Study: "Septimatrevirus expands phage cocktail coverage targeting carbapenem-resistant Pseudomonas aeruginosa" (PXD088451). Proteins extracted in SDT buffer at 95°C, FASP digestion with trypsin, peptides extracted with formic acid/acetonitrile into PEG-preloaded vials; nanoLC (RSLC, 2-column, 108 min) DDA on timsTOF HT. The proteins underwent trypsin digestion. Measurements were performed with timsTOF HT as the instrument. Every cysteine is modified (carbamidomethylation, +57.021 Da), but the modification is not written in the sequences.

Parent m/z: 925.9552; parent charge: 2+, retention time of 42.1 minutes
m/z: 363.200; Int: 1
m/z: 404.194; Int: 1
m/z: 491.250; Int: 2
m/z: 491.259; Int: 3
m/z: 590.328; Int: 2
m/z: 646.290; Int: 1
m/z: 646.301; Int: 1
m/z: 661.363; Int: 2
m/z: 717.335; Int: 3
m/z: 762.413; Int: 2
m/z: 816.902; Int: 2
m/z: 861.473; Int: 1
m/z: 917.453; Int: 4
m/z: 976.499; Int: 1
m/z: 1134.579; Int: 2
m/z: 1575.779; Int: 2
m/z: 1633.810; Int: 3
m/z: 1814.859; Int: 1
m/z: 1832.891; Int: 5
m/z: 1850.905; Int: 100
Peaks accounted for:
363.200	y3 +STR
491.259	y4 +Q
590.328	y5 +V
661.363	y6 +A
762.413	y7 +T
861.473	y8 +V
976.499	y9 +D
1134.579	y11 +GT
1575.779	y16
816.902	y17++ +G
404.194	b4
646.290	b7 +GGQ
717.335	b8 +A
1850.905	prec
Possible sequences:
  FAGQGGQAGTDVTAVQSTR (near certain)
PTMs: none
Formula: C76H123N25O29
Explained intensity: 88%
Neutral mass: 1849.896 Da